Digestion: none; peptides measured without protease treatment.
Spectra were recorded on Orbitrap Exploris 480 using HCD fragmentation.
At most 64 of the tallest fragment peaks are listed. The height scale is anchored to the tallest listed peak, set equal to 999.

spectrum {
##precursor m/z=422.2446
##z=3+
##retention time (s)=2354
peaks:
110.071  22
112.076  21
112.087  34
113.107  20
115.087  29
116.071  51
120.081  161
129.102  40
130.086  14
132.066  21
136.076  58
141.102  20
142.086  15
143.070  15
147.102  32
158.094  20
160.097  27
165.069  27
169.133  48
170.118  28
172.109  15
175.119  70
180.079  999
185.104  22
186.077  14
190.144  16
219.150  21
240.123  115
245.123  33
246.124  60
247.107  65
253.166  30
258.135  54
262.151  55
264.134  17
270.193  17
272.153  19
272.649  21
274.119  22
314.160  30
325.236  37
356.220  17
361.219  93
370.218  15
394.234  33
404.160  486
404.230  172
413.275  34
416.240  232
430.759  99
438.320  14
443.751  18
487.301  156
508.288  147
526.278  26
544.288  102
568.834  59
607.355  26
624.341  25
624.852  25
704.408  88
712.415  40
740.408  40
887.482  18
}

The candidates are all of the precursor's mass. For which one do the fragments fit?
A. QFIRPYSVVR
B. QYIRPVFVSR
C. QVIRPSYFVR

QYIRPVFVSR, candidate B. Matches (b and y ions) = 2 for A, 9 for B and 2 for C.

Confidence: 99%
Ions assigned:
  112.087 imm. R-NH3
  120.081 imm. F
  136.076 imm. Y
  158.094 y1-NH3
  172.109 y3-H2O^2
  175.119 y1
  245.123 y2-NH3
  262.151 y2
  264.134 a2
  272.153 b4-H2O^2
  272.649 b4-NH3^2
  274.119 b2-H2O
  361.219 y3
  370.218 b6-H2O^2
  416.240 prec-H2O^3
  430.759 y7^2
  443.751 b7-H2O^2
  487.301 y8^2
  508.288 y4
  544.288 b4-NH3
  568.834 y9^2
  607.355 y5
  704.408 y6
  740.408 b6-NH3
  887.482 b7-NH3